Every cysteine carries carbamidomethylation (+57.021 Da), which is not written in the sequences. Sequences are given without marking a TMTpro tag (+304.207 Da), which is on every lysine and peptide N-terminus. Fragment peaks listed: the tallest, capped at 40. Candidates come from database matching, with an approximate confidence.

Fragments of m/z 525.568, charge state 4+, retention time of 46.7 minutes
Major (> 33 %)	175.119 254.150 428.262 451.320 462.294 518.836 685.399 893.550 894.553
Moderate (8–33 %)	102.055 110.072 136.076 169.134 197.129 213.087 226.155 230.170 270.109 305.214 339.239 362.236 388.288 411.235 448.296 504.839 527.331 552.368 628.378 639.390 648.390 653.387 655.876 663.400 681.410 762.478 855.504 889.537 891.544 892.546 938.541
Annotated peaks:
y1 451.320
y2 552.368
y3 681.410
b3++ 462.294
b4++ 518.836
b7++ 653.387
y3-H2O 663.400
internal PN[Deamidated]G 270.109
imm(E) 102.055
tag ion 305.214
Best match: EGKLPN[Deamidated]GIETK, probability 0.95
Elemental formula: C75[13C]21H162N16[15N]6O28
Calculated mass: 2098.2456 Da
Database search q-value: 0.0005
Precursor neutral mass: 2098.243 Da
Residues the ladder does not order: E1-K3, P5-G7

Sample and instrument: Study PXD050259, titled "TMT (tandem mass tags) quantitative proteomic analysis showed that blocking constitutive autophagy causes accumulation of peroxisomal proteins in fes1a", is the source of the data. Sample organism: Arabidopsis thaliana. The sample: material: seedlings; medium: MS solid medium. Digestion was done with trypsin. Instrument used: Q Exactive HF. Fragmentation used: HCD.